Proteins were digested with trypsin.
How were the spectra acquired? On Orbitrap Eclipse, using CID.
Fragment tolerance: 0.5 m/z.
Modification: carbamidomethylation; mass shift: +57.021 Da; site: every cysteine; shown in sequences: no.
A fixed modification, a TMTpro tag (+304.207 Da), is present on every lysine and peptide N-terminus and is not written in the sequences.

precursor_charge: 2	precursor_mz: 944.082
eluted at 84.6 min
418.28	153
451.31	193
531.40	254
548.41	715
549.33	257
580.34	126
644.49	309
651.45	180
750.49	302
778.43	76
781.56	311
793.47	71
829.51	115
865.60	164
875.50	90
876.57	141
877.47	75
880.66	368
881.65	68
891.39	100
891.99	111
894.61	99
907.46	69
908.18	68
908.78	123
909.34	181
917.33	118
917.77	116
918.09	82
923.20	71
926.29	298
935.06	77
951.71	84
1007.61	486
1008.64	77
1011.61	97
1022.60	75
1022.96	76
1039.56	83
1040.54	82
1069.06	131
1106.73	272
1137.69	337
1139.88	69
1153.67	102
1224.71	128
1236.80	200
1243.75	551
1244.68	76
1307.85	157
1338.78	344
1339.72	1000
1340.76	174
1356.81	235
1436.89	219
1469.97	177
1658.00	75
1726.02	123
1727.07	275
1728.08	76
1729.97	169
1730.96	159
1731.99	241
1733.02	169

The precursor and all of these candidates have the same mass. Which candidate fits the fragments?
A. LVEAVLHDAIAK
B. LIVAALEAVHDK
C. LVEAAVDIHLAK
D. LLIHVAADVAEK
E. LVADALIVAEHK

LLIHVAADVAEK, choice D. Count of matched b and y ions: 4 for A, 6 for B, 4 for C, 21 for D and 4 for E.

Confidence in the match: secure
Fragment assignments: 418.28: b1, 451.31: y1, 531.40: b2, 580.34: y2, 644.49: b3, 651.45: y3, 750.49: y4, 781.56: b4, 865.60: y5, 880.66: b5, 881.65: b5 isotope, 935.06: prec-H2O++, 951.71: b6, 1007.61: y7, 1008.64: y7 isotope, 1022.60: b7, 1106.73: y8, 1137.69: b8, 1236.80: b9, 1243.75: y9, 1244.68: y9 isotope, 1307.85: b10, 1356.81: y10, 1436.89: b11, 1469.97: y11